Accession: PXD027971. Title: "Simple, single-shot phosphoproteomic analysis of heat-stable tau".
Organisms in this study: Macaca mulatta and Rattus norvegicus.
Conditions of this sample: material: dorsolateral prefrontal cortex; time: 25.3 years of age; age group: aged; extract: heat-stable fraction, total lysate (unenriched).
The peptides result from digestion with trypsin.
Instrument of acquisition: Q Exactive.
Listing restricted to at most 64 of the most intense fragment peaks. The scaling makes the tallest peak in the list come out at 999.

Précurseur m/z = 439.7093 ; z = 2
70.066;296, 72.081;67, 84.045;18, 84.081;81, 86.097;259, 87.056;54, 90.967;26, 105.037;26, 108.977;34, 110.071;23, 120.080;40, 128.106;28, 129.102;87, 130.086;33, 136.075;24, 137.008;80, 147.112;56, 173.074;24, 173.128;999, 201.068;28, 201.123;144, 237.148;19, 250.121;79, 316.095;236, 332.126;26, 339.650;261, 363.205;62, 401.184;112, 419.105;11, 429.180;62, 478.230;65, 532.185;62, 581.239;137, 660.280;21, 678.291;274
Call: SLPCDICK 0.99
Modified residues: none | Formula: C36H63N9O12S2 | Calculated mass: 877.4038 Da | Matched intensity: 88% | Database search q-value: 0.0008 | Residues the ladder does not order: S1-L2
Peak identities: 70.066 imm P, 84.081 imm K-NH3, 86.097 imm L/I, 129.102 y1-H2O, 130.086 y1-NH3, 147.112 y1, 173.074 int PC-CO, 173.128 a2, 201.068 int PC, 201.123 b2, 250.121 y2, 316.095 int PCD, 332.126 int CDI, 339.650 y6²⁺, 363.205 y3, 401.184 b4, 429.180 int LPCD, 478.230 y4, 532.185 int PCDIC, 581.239 y5, 660.280 y6-H2O, 678.291 y6